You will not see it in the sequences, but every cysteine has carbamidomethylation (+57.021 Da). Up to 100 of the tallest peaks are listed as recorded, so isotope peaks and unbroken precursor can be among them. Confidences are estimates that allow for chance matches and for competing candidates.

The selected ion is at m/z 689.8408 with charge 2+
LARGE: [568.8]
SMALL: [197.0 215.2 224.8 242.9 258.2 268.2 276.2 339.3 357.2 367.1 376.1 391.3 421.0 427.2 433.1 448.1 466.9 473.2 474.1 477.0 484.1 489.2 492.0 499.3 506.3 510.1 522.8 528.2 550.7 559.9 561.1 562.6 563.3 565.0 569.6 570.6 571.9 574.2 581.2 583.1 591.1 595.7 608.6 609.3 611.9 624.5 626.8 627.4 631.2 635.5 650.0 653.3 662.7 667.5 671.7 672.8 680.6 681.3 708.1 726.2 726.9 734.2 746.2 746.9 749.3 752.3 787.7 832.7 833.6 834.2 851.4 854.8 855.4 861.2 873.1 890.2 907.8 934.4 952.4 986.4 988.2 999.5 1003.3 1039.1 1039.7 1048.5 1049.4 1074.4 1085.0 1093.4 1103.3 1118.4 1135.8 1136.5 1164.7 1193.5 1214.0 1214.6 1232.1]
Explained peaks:
ion	m/z
y4	506.3
y5 +F	653.3
y6 +V	752.3
y7 +V	851.4
y10 +PST	1136.5
y10^2+	568.8
b2 +EI	242.9
y10-18^2+	559.9
b6-18	609.3
a2	215.2
Ranking:
* EIPSTVVFDDEK (prob. 99%)
Modifications: none
Elemental formula: C61H95N13O23
Precursor mass error: +0.5 ppm
Bonds covered: 5 of 11
Neutral mass: 1377.667 Da
Order not fixed by the main ion series: E1-I2, P3-T5, D9-K12

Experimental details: The sample was taken from Oryza sativa. Shotgun proteogenomics of undifferentiated cultured rice cells to build a proteome database that maps peptides to the rice genome and finds novel gene features. Tryptic digests were analysed unfractionated or after strong cation exchange or isoelectric focusing fractionation. Protein cleavage by trypsin. The instrument used was LTQ Orbitrap. Fragment tolerance: 0.5 m/z.